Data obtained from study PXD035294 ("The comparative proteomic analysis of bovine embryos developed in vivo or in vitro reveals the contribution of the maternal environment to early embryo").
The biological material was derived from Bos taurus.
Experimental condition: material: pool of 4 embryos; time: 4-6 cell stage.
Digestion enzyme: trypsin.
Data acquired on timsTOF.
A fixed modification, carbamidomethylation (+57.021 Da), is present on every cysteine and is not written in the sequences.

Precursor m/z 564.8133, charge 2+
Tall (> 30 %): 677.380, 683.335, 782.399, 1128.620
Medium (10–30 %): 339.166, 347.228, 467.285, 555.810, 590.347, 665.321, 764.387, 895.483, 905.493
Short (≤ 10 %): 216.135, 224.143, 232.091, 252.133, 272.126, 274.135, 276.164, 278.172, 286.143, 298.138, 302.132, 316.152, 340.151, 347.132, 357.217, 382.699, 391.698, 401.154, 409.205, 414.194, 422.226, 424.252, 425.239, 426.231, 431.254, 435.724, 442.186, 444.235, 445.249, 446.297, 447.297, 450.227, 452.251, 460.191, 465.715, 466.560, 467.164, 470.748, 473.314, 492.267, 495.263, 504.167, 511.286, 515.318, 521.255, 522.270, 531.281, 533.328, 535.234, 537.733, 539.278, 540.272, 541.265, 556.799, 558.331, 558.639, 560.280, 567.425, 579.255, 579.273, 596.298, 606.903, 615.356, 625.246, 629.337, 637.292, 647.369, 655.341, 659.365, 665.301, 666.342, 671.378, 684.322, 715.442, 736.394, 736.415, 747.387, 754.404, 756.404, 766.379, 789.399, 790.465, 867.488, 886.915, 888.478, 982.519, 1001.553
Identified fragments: nothing assigned
Possible identities: no confident match